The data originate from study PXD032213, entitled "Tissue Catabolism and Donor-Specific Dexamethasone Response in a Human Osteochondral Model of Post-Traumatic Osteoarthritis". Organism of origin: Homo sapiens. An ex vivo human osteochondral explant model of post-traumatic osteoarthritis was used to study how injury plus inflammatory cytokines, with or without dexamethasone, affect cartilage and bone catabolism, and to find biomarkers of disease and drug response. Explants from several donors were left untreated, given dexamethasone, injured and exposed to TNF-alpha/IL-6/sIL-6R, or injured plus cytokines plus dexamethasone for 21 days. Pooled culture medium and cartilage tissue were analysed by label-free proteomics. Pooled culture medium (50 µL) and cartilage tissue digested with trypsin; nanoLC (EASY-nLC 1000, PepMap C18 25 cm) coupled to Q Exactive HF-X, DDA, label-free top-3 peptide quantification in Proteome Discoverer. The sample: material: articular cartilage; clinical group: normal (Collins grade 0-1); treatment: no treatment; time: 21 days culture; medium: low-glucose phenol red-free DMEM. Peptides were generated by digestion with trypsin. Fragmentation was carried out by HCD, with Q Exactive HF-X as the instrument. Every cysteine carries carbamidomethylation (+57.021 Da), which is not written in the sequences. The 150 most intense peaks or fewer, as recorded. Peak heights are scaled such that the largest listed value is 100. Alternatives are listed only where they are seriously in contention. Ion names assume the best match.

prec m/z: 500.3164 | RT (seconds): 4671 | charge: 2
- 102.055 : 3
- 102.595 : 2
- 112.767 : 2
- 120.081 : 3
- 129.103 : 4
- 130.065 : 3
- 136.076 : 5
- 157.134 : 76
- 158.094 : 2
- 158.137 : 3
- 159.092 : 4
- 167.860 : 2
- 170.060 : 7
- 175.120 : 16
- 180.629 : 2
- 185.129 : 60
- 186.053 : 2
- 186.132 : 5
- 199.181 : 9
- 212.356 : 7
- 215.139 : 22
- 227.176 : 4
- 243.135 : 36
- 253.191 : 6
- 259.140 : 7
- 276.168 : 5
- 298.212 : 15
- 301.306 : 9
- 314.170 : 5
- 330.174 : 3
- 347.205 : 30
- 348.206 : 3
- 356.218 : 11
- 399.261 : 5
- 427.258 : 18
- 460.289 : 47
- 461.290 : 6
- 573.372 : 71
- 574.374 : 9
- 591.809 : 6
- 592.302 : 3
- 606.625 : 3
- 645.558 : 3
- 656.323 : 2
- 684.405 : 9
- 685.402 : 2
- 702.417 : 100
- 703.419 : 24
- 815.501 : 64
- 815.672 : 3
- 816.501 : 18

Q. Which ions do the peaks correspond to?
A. y6 702.417, a2 157.134, y5 573.372, y7 815.501, b2 185.129, y4 460.289, int. IE 243.135, y3 347.205, y6 M+1 703.419, int. IE-CO 215.139, b4 427.258, y7 M+1 816.501, y1 175.120, b3 298.212, int. LIE 356.218, y5 M+1 574.374, int. LI-CO 199.181, y6-H2O 684.405, y2-NH3 259.140, y4 M+1 461.290, a4 399.261, b2 M+1 186.132, y2 276.168, int. LI 227.176, a2 M+1 158.137, imm(E) 102.055, y3 M+1 348.206, y1-NH3 158.094

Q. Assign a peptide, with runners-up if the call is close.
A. ALIEILATR, firm